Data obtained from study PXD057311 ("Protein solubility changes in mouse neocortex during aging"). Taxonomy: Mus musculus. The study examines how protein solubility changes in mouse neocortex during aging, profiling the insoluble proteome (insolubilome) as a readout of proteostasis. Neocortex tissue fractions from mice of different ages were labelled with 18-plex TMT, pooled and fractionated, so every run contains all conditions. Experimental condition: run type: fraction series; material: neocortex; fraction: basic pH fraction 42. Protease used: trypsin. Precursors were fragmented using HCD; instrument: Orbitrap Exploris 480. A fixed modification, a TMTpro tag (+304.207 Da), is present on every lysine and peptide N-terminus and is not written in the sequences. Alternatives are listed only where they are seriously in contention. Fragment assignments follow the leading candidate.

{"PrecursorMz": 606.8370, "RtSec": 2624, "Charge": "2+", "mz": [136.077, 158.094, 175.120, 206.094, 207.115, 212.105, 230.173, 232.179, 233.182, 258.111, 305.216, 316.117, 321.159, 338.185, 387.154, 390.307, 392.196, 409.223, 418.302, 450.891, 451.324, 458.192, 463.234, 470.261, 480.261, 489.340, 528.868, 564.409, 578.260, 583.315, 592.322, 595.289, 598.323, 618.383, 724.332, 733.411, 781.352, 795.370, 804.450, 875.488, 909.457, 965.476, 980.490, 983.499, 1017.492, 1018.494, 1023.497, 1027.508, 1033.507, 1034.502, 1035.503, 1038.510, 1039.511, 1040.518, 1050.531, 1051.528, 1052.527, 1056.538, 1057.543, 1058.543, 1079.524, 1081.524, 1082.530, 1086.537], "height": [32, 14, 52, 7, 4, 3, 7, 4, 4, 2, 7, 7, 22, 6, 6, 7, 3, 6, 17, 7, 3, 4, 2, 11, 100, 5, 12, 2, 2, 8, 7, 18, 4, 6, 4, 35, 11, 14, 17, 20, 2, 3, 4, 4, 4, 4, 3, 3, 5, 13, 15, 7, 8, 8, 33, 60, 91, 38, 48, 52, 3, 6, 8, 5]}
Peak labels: {"175.12": "y1 +R", "338.19": "y2 +Y", "409.22": "y3 +A", "480.26": "y4 +A", "595.29": "y5 +D", "724.33": "y6 +E", "795.37": "y7 +A", "418.30": "b1 +I", "489.34": "b2 +A", "618.38": "b3 +E", "733.41": "b4 +D", "804.45": "b5 +A", "875.49": "b6 +A", "158.09": "y1-17", "321.16": "y2-17", "392.20": "y3-17", "463.23": "y4-17", "578.26": "y5-17", "390.31": "a1", "598.32": "prec-17(2+)", "258.11": "DAA internal", "316.12": "AED internal", "387.15": "AEDA internal", "136.08": "immonium Y", "305.22": "whole tag"}
Proposed peptide: IAEDAAYR
Est. probability: 0.99
Competing matches: none
Modifications: only the fixed ones
Explained intensity: 44%
Backbone bonds with an ion: 7 of 7
Taxon: Mus musculus